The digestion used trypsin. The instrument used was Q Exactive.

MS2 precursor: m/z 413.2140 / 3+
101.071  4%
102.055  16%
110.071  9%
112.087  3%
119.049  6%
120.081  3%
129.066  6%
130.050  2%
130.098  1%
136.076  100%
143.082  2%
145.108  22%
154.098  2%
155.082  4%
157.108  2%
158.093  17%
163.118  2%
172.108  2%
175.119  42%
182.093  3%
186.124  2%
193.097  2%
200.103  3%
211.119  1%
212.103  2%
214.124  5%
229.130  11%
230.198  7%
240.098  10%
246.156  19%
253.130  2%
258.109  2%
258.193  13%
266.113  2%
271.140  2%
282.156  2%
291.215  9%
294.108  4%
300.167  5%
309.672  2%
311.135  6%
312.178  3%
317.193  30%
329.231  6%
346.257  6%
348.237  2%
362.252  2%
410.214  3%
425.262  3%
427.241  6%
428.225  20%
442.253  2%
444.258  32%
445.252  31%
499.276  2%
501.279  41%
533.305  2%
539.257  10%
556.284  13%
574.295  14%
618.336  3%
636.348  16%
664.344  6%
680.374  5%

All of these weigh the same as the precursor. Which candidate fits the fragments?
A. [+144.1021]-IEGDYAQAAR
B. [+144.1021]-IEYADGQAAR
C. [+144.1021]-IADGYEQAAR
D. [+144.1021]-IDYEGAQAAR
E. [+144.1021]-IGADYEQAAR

Selected: C, [+144.1021]-IADGYEQAAR. For the b and y ions, the match counts are 6 for A, 5 for B, 10 for C, 5 for D and 8 for E.

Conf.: very strong
Assignments:
  136.076 immonium Y
  175.119 y1
  501.279 b4
  444.258 b3
  445.252 y4
  317.193 y3
  145.108 tag ion
  428.225 y4-NH3
  246.156 y2
  158.093 y1-NH3
  636.348 a5
  102.055 immonium E
  574.295 y5
  258.193 b1
  556.284 y5-H2O
  229.130 y2-NH3
  240.098 int. EQ-H2O
  230.198 a1
  664.344 b5
  329.231 b2
  427.241 y4-H2O
  300.167 y3-NH3
  101.071 immonium Q
  112.087 immonium R-NH3
  200.103 int. QA
  172.108 int. QA-CO
  143.082 int. AA
  271.140 int. QAA
  258.109 int. EQ
  157.108 y1-H2O